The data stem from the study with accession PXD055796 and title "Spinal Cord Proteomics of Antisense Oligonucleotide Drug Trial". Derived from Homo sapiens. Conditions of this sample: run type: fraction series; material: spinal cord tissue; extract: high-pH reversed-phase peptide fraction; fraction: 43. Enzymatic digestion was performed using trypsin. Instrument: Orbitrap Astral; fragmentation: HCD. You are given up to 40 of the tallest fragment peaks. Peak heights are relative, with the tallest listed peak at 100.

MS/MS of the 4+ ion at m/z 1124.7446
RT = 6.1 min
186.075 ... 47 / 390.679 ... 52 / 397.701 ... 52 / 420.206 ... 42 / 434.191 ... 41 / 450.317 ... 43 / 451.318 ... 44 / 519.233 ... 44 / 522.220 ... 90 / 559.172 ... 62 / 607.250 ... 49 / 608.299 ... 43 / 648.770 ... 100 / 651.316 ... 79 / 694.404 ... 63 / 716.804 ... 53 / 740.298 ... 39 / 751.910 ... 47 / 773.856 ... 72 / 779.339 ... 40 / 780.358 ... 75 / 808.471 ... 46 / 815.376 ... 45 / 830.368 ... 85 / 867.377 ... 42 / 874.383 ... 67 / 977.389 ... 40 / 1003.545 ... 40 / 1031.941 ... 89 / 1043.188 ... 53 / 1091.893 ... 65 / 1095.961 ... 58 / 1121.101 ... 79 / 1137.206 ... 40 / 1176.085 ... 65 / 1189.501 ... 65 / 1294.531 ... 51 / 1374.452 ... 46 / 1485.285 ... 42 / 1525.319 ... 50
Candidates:
1. [+304.2071]-DC[+57.0215]AESC[+57.0215]TPSYTLQGQVSSGTSSTQC[+57.0215]C[+57.0215]QEDLC[+57.0215]NEK[+304.2071] | 60%
2. another sequence or form | 40%
Annotation:
y14^2 1031.941
y10^2 830.368
b3 651.316
b4 780.358
y18-NH3^2 1189.501
y3 694.404
b9-H2O 1294.531
y1 451.318
b5 867.377